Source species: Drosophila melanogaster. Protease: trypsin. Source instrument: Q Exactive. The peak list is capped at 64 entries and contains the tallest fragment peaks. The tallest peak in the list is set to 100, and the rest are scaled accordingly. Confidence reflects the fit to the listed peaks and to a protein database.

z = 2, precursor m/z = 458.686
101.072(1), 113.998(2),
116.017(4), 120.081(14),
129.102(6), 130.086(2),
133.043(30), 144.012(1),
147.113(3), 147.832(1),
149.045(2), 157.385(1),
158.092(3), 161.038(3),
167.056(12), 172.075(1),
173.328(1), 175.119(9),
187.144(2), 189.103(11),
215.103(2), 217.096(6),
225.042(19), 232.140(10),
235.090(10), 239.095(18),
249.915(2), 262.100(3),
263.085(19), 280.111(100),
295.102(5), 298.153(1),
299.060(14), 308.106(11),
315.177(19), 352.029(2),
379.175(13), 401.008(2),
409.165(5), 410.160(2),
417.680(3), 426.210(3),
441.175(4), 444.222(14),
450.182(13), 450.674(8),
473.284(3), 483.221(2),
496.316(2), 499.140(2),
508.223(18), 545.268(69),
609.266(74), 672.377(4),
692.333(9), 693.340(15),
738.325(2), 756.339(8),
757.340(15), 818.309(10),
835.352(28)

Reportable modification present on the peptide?
Yes. Modification entry: carbamidomethylation on C1 and oxidation on M5.

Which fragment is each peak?
175.119 -> y1 | 232.140 -> y2 | 379.175 -> y3 | 508.223 -> y4 | 609.266 -> y5 | 756.339 -> y6 | 308.106 -> b2 | 158.092 -> y1-NH3 | 315.177 -> y3-CH4SO | 444.222 -> y4-CH4SO | 545.268 -> y5-CH4SO | 692.333 -> y6-CH4SO | 738.325 -> y6-H2O | 133.043 -> a1 | 280.111 -> a2 | 120.081 -> imm. F

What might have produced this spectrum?
C(+57.02)FTEM(+15.99)GR, probability 0.99

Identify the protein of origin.
Male fertility factor kl3 (kl-3, A8Y5B7), residues 2250 to 2256.

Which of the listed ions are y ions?
y1, y2, y3, y4, y5 and y6.